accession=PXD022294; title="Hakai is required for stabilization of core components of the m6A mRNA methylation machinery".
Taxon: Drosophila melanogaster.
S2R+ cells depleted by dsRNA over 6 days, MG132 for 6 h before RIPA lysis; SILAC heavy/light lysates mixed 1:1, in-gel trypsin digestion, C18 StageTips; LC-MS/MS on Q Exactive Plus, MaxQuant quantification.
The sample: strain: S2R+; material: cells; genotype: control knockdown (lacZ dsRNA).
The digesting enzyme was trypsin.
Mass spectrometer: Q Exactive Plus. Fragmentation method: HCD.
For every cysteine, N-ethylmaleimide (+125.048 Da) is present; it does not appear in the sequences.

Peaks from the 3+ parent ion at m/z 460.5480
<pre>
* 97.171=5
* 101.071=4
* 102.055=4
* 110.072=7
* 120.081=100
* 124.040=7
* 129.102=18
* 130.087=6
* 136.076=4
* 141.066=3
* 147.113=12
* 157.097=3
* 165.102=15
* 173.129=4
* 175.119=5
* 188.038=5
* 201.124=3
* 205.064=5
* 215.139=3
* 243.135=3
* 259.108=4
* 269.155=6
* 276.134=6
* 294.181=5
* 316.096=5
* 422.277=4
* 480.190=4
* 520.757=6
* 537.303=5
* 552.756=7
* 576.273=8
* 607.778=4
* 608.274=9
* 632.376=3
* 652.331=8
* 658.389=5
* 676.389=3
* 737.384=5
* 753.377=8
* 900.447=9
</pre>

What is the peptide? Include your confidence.
FQGM[Oxidation]FTDDKFK 0.99

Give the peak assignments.
147.11 is y1 | 294.18 is y2 | 422.28 is y3 | 537.30 is y4 | 269.16 is y4^2 | 652.33 is y5 | 753.38 is y6 | 900.45 is y7 | 552.76 is y9^2 | 276.13 is b2 | 480.19 is b4 | 129.10 is y1-H2O | 130.09 is y1-NH3 | 520.76 is y9-CH4SO^2 | 607.78 is y10-H2O^2 | 608.27 is y10-NH3^2 | 259.11 is b2-NH3 | 205.06 is int. GM[Oxidation] | 101.07 is immonium Q | 120.08 is immonium F